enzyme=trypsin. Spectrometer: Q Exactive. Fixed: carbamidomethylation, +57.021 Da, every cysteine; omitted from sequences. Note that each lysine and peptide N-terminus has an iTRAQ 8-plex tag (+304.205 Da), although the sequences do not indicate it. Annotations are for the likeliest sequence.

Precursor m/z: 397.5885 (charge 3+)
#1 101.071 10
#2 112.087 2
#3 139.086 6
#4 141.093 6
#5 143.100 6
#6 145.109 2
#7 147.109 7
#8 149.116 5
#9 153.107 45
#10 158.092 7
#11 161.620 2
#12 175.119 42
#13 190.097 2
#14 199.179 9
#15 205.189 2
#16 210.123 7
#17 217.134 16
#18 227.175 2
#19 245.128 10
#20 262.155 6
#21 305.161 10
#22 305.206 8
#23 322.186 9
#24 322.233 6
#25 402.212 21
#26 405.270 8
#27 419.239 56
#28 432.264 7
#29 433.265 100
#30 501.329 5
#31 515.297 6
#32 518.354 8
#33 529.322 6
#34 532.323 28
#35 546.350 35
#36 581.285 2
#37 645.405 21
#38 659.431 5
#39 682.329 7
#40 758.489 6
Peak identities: y1 +R (175.119), y2 +F (322.186), y3 +P (419.239), y3++ (210.123), y4 +L (532.323), y5 +L (645.405), y6 +I (758.489), b1 +Q (433.265), b2 +I (546.350), b3 +L (659.431), y1-NH3 (158.092), y2-NH3 (305.161), y3-NH3 (402.212), y4-NH3 (515.297), b2-NH3 (529.322), a1 (405.270), a2 (518.354), int(IL-CO) (199.179), int(PF-CO) (217.134), int(IL) (227.175), int(PF) (245.128), Q immonium (101.071), R-NH3 immonium (112.087)
Peptide: QILLPFR
Conf.: 99%
PTMs: only the fixed ones; Calculated monoisotopic mass: 1189.7490 Da; Matched intensity: 77%; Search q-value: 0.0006; Neutral mass: 1189.744 Da; Order not fixed by the main ion series: none